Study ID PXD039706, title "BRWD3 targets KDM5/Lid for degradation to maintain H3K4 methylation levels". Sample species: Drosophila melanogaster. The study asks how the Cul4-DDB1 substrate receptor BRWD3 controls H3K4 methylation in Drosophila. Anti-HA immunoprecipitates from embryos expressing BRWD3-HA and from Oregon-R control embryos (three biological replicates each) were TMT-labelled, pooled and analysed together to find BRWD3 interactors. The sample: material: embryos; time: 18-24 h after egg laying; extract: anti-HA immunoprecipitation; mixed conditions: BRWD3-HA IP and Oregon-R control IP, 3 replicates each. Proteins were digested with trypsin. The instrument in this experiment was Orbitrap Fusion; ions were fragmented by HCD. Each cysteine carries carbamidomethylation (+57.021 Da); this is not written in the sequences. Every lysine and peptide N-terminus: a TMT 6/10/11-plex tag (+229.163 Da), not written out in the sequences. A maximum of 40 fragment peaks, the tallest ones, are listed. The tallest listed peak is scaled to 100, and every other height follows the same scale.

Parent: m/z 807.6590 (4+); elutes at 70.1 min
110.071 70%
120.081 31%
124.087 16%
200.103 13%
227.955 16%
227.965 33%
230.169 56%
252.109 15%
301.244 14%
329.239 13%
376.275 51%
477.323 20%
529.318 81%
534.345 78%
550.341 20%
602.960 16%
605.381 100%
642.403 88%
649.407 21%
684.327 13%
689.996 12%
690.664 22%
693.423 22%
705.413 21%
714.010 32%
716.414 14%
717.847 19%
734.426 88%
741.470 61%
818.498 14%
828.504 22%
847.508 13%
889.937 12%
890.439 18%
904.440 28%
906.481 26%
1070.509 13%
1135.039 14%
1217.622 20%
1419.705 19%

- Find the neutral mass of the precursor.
  Result 3226.607 Da; calc: (m/z − 1.00728) × 4.

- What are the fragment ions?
  y1 +K 376.275
y2 +T 477.323
y3 +G 534.345
y4 +A 605.381
y5 +E 734.426
y6 +I 847.508
b1 +V 329.239
b3 +AE 529.318
b4 +L 642.403
b5 +V 741.470
b6 +S 828.504
b16^3 602.960
b18^3 +FN 689.996
y5-H2O 716.414
a1 301.244
internal-AQ 200.103
internal-HGG 252.109
immonium H 110.071
immonium F 120.081
intact tag 230.169

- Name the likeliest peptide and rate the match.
  VAELVSTGDDMAHGGHFNAQNIEAGTK
Probability correct: 0.99

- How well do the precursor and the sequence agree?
  Taking 807.6593 as the calculated m/z, the error equals -0.4 ppm.

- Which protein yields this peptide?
  Karst, isoform E (kst, A8JNJ6), residues 1608 to 1634.